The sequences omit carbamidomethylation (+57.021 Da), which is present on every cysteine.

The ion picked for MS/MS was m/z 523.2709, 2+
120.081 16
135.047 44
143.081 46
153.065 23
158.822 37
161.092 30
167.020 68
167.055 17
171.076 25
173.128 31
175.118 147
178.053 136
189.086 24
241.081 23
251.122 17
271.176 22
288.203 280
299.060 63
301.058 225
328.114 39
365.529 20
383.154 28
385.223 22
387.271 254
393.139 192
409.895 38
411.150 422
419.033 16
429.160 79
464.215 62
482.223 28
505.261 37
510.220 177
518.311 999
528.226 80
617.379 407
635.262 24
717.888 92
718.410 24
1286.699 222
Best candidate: [Gln->pyro-Glu]-QESTVMVLR, probability 0.99
Chemical formula: C44H76N12O15S; Theoretical neutral mass: 1044.5274 Da; Explained intensity: 66%; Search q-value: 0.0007; Protein: Poly(U)-binding-splicing factor PUF60 (PUF60, Q9UHX1); Location: 459-467; Order not fixed by the main ion series: Q1-E2
Peak annotations: 175.118 (y1+); 288.203 (y2+); 387.271 (y3+); 518.311 (y4+); 617.379 (y5+); 241.081 (b2+); 328.114 (b3+); 429.160 (b4+); 528.226 (b5+); 271.176 (y2-NH3+); 411.150 (b4-H2O+); 510.220 (b5-H2O+); 161.092 (int. ST-CO); 171.076 (int. ST-H2O); 189.086 (int. ST)

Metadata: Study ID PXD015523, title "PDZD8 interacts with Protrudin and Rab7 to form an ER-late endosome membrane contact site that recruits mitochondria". organism=Homo sapiens. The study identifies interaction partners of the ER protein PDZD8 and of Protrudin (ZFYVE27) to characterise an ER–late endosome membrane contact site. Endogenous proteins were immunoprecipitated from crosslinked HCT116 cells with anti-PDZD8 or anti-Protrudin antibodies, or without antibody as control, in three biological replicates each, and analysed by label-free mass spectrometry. The sample: strain: HCT116; material: cells; treatment: DSP crosslinking; extract: immunoprecipitation, on-bead tryptic digest. The protein sample was treated with trypsin for digestion. MS used: Q Exactive Plus. The peak lists were processed by MaxQuant, which moves fragments of known charge to their 1+ m/z.